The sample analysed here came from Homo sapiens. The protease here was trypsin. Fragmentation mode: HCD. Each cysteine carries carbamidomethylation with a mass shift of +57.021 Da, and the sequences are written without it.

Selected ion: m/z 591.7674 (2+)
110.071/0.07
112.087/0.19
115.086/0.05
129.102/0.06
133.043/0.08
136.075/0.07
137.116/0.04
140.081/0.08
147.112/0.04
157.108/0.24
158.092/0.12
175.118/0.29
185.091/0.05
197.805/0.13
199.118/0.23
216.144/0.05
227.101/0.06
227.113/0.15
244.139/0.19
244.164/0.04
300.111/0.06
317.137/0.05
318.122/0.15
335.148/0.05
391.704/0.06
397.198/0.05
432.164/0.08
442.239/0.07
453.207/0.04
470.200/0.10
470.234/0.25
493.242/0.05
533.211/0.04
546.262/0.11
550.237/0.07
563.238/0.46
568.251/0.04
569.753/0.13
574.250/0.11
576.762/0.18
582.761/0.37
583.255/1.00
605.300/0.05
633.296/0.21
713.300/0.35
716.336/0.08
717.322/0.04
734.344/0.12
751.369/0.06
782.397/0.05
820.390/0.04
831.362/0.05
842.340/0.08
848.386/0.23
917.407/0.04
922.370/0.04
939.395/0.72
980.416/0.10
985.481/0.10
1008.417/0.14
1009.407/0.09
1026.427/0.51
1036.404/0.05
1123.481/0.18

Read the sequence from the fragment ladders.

From precursor m/z 591.7674 and charge 2+, the neutral mass comes to 1181.520 Da.

Take water plus a proton (19.018) as the start and read the y series from the C-terminus:
y1 175.118: +156.100 = R
y2 335.148: +160.030 = C(+57.02)
y4 550.237: +215.089 = possibly N + T, or Q + S (order not shown)
y5 713.300: +163.063 = Y
y6 842.340: +129.040 = E
y7 939.395: +97.055 = P
y8 1026.427: +87.032 = S
Remaining mass between the last y ion and MH+: 156.10 = R

b fragments, read from the N-terminus, starting with one proton (1.007):
b2 244.139: +243.132 = possibly D + K, or R + S (order not shown)
b4 470.234: +226.095 = possibly E + P (order not shown)
b5 633.296: +163.062 = Y
b6 734.344: +101.048 = T
b7 848.386: +114.042 = N
b8 1008.417: +160.031 = C(+57.02)
Last b -> MH+ - H2O (whole peptide): 156.10 = R

With a calculated mass of 1181.525 Da, RSPEYTNCR is the matched peptide.

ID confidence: 99%
Peak labels: {"p-NH3(2+)": 583.255, "y7": 939.395, "y8": 1026.427, "p-H2O(2+)": 582.761, "y5": 713.300, "y1": 175.118, "b4": 470.234, "y1-H2O": 157.108, "b7": 848.386, "b5": 633.296, "imm(R-NH3)": 112.087, "b2": 244.139, "b2-NH3": 227.113, "y2-NH3": 318.122, "b8": 1008.417, "b6": 734.344, "y1-NH3": 158.092, "a8": 980.416, "y7(2+)": 470.200, "y8-NH3": 1009.407, "y6": 842.340, "y3-NH3": 432.164, "b6-H2O": 716.336, "imm(C(cam))": 133.043, "y4": 550.237, "a4": 442.239, "imm(Y)": 136.075, "int(PE)": 227.101, "y2": 335.148, "y2-H2O": 317.137, "a5": 605.300, "int(SP)": 185.091, "a2": 216.144, "b7-NH3": 831.362, "a7": 820.390, "b6-NH3": 717.322, "y7-NH3": 922.370, "y4-NH3": 533.211, "b4-NH3": 453.207}